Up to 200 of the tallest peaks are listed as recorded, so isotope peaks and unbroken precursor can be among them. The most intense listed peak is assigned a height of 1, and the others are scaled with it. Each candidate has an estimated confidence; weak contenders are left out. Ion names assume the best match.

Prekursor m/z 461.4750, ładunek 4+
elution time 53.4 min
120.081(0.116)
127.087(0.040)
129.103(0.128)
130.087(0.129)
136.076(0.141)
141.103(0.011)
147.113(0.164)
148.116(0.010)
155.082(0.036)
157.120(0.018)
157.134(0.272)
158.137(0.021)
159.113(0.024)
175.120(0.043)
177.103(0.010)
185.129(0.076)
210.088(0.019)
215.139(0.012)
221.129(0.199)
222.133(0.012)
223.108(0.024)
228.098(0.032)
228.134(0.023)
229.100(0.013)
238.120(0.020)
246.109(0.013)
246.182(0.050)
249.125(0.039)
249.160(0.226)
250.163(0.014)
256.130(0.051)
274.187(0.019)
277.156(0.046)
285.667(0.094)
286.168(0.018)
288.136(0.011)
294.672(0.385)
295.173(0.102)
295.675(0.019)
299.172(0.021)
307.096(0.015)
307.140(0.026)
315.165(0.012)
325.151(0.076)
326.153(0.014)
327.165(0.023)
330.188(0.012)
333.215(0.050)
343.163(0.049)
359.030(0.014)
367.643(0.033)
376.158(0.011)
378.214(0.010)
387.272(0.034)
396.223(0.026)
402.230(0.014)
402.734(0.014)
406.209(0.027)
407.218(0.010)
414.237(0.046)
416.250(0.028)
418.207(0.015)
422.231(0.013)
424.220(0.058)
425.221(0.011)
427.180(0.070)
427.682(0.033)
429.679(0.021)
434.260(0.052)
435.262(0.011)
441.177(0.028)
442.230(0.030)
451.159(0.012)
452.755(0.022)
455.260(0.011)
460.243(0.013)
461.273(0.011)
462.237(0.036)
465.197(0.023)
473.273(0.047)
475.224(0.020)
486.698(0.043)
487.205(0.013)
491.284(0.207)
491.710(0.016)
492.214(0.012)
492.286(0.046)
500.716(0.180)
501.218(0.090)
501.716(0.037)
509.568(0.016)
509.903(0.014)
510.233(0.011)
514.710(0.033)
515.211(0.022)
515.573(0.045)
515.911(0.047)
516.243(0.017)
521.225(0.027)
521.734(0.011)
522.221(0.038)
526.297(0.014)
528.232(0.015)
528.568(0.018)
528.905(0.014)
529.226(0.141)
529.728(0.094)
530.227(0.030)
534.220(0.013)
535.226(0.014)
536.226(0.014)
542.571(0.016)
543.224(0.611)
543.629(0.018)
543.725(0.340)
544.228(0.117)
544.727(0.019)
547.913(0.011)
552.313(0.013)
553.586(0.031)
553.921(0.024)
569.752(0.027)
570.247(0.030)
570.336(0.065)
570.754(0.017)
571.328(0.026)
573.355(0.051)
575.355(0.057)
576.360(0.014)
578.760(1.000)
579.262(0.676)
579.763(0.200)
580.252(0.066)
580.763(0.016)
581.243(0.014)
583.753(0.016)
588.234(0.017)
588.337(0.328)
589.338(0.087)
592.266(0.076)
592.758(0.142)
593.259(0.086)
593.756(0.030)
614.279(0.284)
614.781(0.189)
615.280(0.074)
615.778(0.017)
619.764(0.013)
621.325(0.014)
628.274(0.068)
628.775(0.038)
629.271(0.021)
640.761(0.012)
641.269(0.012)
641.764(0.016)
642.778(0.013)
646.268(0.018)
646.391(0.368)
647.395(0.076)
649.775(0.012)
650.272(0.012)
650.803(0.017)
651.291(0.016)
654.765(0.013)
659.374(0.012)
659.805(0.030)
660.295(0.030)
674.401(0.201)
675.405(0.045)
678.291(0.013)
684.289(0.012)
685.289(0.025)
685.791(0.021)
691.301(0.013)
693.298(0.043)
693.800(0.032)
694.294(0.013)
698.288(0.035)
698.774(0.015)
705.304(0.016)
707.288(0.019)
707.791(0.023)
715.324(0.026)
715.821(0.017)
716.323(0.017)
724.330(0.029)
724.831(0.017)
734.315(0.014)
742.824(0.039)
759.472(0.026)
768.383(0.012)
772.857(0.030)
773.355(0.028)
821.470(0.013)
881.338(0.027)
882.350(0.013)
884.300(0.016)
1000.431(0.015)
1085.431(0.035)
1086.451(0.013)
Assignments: 120.081 imm(F), 129.103 y1-H2O, 130.087 y1-NH3, 147.113 y1, 148.116 y1 M+1, 157.134 a2, 158.137 a2 M+1, 185.129 b2, 228.098 GTS-H2O internal, 228.134 GVA internal, 238.120 PGT-H2O internal, 246.109 GTS internal, 246.182 y2, 256.130 PGT internal, 285.667 y6-H2O^2, 286.168 y6-H2O^2 M+1, 294.672 y6^2, 295.173 y6^2 M+1, 295.675 y6^2 M+2, 299.172 b3, 327.165 APGT internal, 330.188 y7^2, 333.215 y3, 343.163 PGTS internal, 378.214 b4-H2O, 396.223 b4, 416.250 y4-H2O, 434.260 y4, 435.262 y4 M+1, 442.230 PGTSV internal, 473.273 y5-H2O, 491.284 y5, 492.286 y5 M+1, 588.337 y6, 589.338 y6 M+1, 659.374 y7, 715.324 y14-H2O^2, 715.821 y14-H2O^2 M+1, 716.323 y14-H2O^2 M+2, 724.330 y14^2, 724.831 y14^2 M+1, 772.857 y15^2, 773.355 y15^2 M+1, 881.338 b8, 1085.431 b10
Sequence: AINPENGFFGVAPGTSVK with a calcium ion in place of two protons (+37.947 Da); the site is not settled, probability 0.90
Protein: Phosphoenolpyruvate carboxykinase, cytosolic [GTP] (PCK1, P35558) | Protein positions: 325-342 | Observed mass: 1841.871 Da

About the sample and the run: Source organism: Homo sapiens. The peptides come from proteins digested with trypsin. Instrument = Q Exactive; fragmentation = HCD.